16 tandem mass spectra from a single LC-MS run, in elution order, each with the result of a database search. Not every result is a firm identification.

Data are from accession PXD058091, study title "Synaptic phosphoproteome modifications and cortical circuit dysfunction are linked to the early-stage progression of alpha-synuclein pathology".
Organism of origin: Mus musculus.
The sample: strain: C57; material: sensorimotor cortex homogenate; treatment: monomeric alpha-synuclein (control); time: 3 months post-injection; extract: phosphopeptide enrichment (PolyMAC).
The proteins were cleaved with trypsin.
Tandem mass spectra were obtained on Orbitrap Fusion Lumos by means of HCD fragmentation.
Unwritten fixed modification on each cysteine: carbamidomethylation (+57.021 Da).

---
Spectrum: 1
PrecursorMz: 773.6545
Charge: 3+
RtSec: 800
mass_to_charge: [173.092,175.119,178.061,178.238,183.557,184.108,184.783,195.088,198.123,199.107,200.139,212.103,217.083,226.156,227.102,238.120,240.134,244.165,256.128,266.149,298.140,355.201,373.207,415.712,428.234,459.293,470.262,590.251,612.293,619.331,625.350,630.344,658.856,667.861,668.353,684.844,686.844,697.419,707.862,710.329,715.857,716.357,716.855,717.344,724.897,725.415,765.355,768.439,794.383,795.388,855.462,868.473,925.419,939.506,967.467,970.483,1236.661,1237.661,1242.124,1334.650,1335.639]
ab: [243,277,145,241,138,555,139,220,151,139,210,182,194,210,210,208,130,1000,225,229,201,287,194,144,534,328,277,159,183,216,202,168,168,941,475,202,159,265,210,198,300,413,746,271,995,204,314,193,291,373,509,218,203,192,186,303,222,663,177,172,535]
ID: ATTDNS[Phospho]PS[Phospho]SKAEDGPAKEEPK
Chance of being right: 30%
Other candidates: ATTDNSPS[Phospho]S[Phospho]KAEDGPAKEEPK - 20%; ATTDNS[Phospho]PSS[Phospho]KAEDGPAKEEPK - 20%; ATT[Phospho]DNS[Phospho]PSSKAEDGPAKEEPK - 10%
The site of the modification is ambiguous.
Fragment matches (top candidate):
244.165 → y(2)
373.207 → y(3)
630.344 → y(5)
855.462 → y(8)
428.234 → y(8) 2+
970.483 → y(9)
173.092 → b(2)
226.156 → y(2)-H2O
355.201 → y(3)-H2O
256.128 → b(3)-H2O

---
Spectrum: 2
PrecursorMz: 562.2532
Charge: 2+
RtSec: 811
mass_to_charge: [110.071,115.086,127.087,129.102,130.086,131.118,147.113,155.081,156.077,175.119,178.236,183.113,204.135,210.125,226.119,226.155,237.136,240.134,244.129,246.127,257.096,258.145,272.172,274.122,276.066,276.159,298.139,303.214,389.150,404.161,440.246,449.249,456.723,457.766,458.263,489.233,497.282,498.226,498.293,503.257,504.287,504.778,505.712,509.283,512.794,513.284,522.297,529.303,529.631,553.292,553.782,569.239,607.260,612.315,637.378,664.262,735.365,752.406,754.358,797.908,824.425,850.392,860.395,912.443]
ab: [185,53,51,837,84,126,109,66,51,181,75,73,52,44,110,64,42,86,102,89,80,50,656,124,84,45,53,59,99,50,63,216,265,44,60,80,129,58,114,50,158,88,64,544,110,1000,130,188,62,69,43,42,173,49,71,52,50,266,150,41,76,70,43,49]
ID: LCDKPAS[Phospho]PR
Chance of being right: 95%
Other candidates: -
Theoretical neutral mass: 1122.4893 Da
Fragment matches:
175.119 → y(1)
272.172 → y(2)
607.260 → y(5)
735.365 → y(6)
850.392 → y(7)
505.712 → y(8) 2+
274.122 → b(2)
389.150 → b(3)
509.283 → y(5)-H3PO4
637.378 → y(6)-H3PO4
752.406 → y(7)-H3PO4
912.443 → y(8)-H3PO4
456.723 → y(8)-H3PO4 2+
754.358 → b(7)-H3PO4
246.127 → a(2)
404.161 → int. CDK

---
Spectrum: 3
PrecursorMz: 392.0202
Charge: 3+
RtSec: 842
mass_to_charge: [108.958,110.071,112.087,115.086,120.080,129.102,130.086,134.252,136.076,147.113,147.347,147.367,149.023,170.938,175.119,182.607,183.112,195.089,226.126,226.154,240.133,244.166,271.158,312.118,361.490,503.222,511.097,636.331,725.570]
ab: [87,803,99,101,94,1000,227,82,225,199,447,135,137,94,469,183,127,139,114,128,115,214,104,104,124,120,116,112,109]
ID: no reliable match

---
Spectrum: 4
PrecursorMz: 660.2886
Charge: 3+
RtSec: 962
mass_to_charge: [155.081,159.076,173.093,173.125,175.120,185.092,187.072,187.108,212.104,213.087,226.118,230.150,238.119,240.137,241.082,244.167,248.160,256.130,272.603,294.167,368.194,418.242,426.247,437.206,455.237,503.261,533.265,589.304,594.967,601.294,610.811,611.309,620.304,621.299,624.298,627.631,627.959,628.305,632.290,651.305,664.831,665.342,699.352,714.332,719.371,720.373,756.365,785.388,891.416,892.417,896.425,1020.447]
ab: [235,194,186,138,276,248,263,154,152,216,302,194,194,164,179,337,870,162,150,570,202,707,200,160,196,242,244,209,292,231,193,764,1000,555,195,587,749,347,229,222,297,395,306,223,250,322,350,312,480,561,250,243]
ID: no confident match

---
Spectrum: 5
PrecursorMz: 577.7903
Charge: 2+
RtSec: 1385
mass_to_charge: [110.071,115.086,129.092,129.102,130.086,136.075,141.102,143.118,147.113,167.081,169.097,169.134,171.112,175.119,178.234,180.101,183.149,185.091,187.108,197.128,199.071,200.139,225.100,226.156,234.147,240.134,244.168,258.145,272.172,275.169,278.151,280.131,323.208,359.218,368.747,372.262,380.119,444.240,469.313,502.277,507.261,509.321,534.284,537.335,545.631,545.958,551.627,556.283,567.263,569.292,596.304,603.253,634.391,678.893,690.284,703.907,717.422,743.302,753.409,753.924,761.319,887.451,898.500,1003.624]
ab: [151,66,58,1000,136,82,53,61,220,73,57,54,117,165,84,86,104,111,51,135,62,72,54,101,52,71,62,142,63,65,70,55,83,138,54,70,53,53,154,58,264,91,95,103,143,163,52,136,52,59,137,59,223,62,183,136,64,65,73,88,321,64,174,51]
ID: not identified

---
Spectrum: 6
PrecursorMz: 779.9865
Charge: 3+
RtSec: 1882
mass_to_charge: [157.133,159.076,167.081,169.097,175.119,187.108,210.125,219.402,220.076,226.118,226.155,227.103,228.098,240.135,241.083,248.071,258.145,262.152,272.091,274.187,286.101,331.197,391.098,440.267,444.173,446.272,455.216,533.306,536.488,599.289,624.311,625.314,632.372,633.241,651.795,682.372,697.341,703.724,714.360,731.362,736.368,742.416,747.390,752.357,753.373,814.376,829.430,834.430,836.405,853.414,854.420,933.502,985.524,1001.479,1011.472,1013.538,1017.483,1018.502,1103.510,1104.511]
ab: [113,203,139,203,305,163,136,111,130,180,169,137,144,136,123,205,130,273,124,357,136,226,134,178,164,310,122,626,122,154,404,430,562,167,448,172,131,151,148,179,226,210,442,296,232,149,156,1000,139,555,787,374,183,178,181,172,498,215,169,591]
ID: SCDNAS[Phospho]AKSSDSDVSDVSAISR
Chance of being right: 35%
Other candidates: SCDNASAKSS[Phospho]DSDVSDVSAISR - 20%; SCDNASAKS[Phospho]SDSDVSDVSAISR - 15%; SCDNASAKSSDS[Phospho]DVSDVSAISR - 15%
The site of the modification is ambiguous.
Fragment matches (top candidate):
175.119 → y(1)
262.152 → y(2)
446.272 → y(4)
533.306 → y(5)
632.372 → y(6)
834.430 → y(8)
933.502 → y(9)
248.071 → b(2)
220.076 → a(2)
240.135 → int. VSA-H2O
258.145 → int. VSA

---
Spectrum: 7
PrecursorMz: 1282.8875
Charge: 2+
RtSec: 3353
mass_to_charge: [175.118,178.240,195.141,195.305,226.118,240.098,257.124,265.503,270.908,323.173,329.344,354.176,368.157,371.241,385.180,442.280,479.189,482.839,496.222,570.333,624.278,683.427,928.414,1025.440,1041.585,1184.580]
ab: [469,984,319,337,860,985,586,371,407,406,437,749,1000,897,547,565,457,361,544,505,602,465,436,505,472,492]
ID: none found

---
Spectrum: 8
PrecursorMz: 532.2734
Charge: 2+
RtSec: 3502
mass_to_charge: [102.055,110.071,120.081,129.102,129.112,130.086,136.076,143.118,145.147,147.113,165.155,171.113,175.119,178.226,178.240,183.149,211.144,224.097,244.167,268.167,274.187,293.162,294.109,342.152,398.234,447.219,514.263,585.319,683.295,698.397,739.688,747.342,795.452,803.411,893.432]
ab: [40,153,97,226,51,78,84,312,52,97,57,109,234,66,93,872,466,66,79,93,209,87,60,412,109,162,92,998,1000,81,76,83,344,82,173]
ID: AVPLPMT[Phospho]VR
Chance of being right: 90%
Other candidates: -
Theoretical neutral mass: 1062.5297 Da
Fragment matches:
175.119 → y(1)
274.187 → y(2)
683.295 → y(5)
342.152 → y(5) 2+
893.432 → y(7)
447.219 → y(7) 2+
171.113 → b(2)
268.167 → b(3)
585.319 → y(5)-H3PO4
293.162 → y(5)-H3PO4 2+
698.397 → y(6)-H3PO4
795.452 → y(7)-H3PO4
398.234 → y(7)-H3PO4 2+
143.118 → a(2)
183.149 → int. PL-CO
211.144 → int. PL
129.112 → Imm-R

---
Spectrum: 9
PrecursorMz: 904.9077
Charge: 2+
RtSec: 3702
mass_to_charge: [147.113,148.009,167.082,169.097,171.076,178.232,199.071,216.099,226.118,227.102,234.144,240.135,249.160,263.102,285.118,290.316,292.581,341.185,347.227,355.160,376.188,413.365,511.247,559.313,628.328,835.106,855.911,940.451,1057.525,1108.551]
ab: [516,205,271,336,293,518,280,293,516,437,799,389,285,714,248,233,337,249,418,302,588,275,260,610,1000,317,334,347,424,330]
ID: FDLYDVDSKS[Phospho]PDLSK
Chance of being right: 95%
Other candidates: FDLYDVDS[Phospho]KSPDLSK - 5%
The site of the modification is ambiguous.
Theoretical neutral mass: 1807.7917 Da
Fragment matches (top candidate):
147.113 → y(1)
234.144 → y(2)
347.227 → y(3)
559.313 → y(5)
263.102 → b(2)
376.188 → b(3)
628.328 → y(6)-H3PO4
855.911 → precursor-H3PO4 2+

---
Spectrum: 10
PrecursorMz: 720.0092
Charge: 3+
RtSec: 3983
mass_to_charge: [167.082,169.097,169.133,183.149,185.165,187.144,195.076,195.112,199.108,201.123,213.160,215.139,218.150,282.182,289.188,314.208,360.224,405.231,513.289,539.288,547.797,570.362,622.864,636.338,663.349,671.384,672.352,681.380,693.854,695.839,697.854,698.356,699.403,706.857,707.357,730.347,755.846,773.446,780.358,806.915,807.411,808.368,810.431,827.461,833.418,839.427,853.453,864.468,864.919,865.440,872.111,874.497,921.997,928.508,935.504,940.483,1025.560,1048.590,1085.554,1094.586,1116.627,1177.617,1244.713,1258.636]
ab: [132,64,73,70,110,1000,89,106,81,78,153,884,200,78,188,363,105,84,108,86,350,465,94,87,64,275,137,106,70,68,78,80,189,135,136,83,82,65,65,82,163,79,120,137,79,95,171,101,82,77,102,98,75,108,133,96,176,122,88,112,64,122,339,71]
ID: TLVLSSS[Phospho]PTS[Phospho]PTQEPLAAAK
Chance of being right: 90%
Other candidates: -
Theoretical neutral mass: 2157.0007 Da
Fragment matches:
218.150 → y(2)
289.188 → y(3)
360.224 → y(4)
570.362 → y(6)
699.403 → y(7)
827.461 → y(8)
928.508 → y(9)
1025.560 → y(10)
513.289 → y(10) 2+
695.839 → y(13) 2+
215.139 → b(2)
314.208 → b(3)
201.123 → y(2)-NH3
810.431 → y(8)-NH3
405.231 → y(8)-H2O 2+
1094.586 → y(11)-H3PO4
547.797 → y(11)-H3PO4 2+
730.347 → y(14)-H3PO4 2+
187.144 → a(2)
185.165 → int. LV-CO
199.108 → int. PT
213.160 → int. LV
282.182 → int. PLA

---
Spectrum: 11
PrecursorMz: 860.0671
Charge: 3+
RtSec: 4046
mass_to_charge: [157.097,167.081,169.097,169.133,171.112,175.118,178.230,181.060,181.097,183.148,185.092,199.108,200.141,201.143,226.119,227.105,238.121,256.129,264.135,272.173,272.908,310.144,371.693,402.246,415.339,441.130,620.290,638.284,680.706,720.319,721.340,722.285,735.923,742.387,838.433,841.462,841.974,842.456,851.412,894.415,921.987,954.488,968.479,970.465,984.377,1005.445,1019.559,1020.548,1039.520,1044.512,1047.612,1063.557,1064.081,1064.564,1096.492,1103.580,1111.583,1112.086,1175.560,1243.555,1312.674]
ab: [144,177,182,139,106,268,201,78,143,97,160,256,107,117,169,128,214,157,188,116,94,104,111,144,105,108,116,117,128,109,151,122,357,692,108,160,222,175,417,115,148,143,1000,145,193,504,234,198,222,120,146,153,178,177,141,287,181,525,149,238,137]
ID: unknown

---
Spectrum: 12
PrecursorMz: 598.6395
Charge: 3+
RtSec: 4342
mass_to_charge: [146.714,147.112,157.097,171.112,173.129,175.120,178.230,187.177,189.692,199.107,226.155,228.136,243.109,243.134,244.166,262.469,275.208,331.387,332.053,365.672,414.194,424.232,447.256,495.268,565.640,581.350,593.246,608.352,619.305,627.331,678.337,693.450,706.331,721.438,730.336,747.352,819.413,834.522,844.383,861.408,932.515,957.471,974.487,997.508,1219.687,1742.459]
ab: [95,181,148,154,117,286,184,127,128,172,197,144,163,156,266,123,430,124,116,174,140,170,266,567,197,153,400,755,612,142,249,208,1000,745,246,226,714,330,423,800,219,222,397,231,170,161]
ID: unknown

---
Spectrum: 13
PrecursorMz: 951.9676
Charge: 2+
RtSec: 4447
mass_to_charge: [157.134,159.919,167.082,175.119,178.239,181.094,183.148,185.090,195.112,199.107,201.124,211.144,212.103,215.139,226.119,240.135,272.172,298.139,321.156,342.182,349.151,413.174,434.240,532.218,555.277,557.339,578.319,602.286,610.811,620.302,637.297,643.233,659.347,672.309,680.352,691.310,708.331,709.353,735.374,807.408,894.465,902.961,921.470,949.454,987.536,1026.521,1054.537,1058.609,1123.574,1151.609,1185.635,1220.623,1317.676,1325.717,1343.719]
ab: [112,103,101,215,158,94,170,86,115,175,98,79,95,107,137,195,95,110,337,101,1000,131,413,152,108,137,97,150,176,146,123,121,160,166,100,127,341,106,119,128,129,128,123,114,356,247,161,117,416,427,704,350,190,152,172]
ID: unassigned

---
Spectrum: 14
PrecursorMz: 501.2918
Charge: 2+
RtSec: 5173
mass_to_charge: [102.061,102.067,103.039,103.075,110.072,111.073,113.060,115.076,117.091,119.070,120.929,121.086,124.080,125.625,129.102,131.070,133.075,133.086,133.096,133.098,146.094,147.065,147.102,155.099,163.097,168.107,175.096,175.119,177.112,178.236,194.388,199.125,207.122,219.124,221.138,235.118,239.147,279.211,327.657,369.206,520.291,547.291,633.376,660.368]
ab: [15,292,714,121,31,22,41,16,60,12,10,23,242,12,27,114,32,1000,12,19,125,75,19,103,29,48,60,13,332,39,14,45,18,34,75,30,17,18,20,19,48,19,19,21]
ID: unassigned

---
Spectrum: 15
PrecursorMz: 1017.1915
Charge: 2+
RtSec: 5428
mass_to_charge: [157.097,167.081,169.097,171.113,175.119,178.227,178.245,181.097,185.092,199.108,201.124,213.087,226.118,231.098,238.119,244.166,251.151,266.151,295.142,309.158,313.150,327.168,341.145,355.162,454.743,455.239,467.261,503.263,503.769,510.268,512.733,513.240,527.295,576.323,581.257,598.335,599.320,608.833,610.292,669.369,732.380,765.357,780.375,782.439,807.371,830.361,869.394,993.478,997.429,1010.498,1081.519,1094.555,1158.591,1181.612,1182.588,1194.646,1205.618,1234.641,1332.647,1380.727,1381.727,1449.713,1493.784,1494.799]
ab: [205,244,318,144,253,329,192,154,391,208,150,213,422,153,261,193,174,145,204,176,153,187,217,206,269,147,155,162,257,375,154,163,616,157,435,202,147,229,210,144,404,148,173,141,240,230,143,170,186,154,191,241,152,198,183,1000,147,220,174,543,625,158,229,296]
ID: no confident match

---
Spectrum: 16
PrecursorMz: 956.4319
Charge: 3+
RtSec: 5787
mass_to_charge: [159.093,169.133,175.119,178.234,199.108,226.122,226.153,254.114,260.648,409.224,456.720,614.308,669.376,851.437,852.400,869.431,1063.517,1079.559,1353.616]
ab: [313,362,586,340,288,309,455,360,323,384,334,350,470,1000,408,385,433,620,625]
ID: no reliable match